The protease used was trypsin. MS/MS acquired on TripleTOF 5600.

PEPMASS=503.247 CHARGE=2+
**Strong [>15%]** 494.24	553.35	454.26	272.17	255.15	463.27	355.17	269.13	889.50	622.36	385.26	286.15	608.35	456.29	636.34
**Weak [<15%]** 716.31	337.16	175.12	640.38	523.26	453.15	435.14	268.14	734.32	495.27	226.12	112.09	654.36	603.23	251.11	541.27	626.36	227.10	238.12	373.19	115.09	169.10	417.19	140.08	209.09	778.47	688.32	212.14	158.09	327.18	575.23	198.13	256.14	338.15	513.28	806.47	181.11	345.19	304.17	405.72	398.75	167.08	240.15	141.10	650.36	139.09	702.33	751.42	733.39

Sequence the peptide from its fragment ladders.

Charge 2+ and m/z 503.247 put the neutral mass of the precursor at 1004.479 Da.

y series, C-terminal residue first, counted from water plus a proton (19.018):
y1 175.12: +156.10 = R
y2 272.17: +97.05 = P
y3 385.26: +113.09 = L/I
y4 456.29: +71.03 = A
y5 553.35: +97.06 = P
Remaining mass between the last y ion and MH+: 452.14 = a gap, left open

Series: b; read from: N-terminus; start: a proton (1.007):
b2 286.15: +285.14 = a gap that fits E + R, or V + W (order open)
b3 453.15: +167.00 = S(+79.97)
b ion 734.32: +281.17 = a gap, left open
How far from the last b ion to MH+ minus water? 253.16 = a gap that fits P + R (order open)

From these steps alone: {285.14}S(ph)PALPR. I and L are not distinguished.

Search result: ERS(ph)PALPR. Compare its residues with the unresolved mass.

285.14: ER, 285.144 by calculation
The whole peptide comes to 1004.480 Da, against 1004.479 measured.

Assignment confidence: near certain
Fragment ions: {"175.12": "y1", "272.17": "y2", "385.26": "y3", "456.29": "y4", "553.35": "y5", "286.15": "b2", "453.15": "b3", "734.32": "b6", "158.09": "y1-17", "255.15": "y2-17", "622.36": "y6-98", "702.33": "y6-18", "778.47": "y7-98", "268.14": "b2-18", "269.13": "b2-17", "355.17": "b3-98", "435.14": "b3-18", "523.26": "b5-98", "603.23": "b5-18", "636.34": "b6-98", "716.31": "b6-18", "454.26": "precursor-98^2+", "494.24": "precursor-18^2+", "141.10": "int(PA-28)", "169.10": "int(PA)", "112.09": "imm(R-17)"}